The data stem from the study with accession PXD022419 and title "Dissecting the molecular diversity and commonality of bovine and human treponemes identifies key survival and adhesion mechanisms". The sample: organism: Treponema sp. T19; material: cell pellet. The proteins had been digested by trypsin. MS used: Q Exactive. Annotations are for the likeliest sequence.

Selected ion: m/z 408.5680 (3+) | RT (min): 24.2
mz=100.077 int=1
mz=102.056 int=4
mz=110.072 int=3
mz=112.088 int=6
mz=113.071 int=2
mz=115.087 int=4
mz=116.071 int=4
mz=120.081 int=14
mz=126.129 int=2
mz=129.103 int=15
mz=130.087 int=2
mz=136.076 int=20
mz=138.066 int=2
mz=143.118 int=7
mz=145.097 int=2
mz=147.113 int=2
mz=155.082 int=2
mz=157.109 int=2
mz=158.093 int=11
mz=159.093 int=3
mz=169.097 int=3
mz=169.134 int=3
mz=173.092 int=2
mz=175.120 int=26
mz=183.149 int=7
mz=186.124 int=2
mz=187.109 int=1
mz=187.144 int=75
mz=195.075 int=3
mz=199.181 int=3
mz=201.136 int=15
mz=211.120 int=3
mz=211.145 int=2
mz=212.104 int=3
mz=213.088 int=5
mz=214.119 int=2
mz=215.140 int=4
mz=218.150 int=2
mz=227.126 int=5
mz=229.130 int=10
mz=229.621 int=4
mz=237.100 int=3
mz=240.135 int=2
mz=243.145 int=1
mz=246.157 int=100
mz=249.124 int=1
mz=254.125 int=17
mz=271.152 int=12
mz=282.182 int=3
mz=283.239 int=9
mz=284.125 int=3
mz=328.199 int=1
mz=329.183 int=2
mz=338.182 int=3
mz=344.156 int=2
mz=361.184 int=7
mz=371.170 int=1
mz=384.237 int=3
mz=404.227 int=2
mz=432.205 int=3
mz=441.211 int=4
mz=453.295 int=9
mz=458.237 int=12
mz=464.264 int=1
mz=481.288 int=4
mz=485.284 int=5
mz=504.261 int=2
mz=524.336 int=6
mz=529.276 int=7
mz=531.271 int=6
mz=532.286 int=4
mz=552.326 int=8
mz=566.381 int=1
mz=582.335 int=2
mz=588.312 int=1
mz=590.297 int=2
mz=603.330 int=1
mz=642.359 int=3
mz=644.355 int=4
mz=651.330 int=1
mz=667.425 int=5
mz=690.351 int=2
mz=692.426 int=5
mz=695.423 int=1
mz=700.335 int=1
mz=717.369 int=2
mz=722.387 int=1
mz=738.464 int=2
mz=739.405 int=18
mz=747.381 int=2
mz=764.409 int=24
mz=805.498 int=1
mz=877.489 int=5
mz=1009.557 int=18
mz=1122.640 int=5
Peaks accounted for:
175.120	y1 +R
246.157	y2 +A
361.184	y3 +D
458.237	y4 +P
229.621	y4²⁺
529.276	y5 +A
642.359	y6 +I
739.405	y7 +P
1009.557	y9 +NR
1122.640	y10 +I
215.140	b2 +TI
329.183	b3 +N
485.284	b4 +R
243.145	b4²⁺
582.335	b5 +P
695.423	b6 +I
157.109	y1-H2O
158.093	y1-NH3
229.130	y2-NH3
344.156	y3-NH3
441.211	y4-NH3
722.387	y7-NH3
187.144	a2
667.425	a6
169.097	internal-AP
183.149	internal-PI-CO
211.145	internal-PI
213.088	internal-PD
271.152	internal-NR
282.182	internal-PIA
284.125	internal-APD
384.237	internal-INR
481.288	internal-INRP
112.088	imm R-NH3
Candidate: TINRPIAPDAR
Chance of being right: 0.99
Mods: none | Elemental formula: C52H90N18O16 | Monoisotopic mass: 1222.6782 Da | Precursor mass error: +3.2 ppm | Share of listed intensity explained: 58% | Source protein: Small ribosomal subunit protein uS7 (rpsG, A0AA87NQS2) | Order not shown by the fragments: none